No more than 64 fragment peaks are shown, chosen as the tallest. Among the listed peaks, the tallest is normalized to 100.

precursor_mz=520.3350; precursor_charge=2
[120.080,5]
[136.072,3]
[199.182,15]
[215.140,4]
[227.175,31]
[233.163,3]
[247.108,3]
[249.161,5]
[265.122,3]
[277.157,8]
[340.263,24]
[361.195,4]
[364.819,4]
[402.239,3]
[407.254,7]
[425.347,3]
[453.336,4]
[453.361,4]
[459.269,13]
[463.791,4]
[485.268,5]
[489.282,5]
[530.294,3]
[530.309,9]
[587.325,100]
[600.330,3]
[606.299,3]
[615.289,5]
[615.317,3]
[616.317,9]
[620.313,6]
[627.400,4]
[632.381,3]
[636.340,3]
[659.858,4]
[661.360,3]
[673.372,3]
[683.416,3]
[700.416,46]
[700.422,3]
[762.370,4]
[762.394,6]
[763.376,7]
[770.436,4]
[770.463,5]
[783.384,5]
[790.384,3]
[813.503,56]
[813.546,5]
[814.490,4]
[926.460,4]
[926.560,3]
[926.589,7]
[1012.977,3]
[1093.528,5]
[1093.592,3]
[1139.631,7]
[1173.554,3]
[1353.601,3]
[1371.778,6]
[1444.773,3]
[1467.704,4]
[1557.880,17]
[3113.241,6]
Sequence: ILLLGAGGAVR (0.50); or ILILGAGGAVR (0.50)
The I/L forms fit the peaks equally well.
Neutral mass: 1038.655 Da
Assigned peaks for the first candidate:
- 199.182: a2
- 227.175: b2
- 340.263: b3
- 402.239: y4
- 407.254: y9^2+
- 453.336: b4
- 459.269: y5
- 463.791: y10^2+
- 530.309: y6
- 587.325: y7
- 700.416: y8
- 813.503: y9
- 926.589: y10

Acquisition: The enzyme used for digestion was trypsin. The experiment used Q Exactive HF as its mass spectrometer.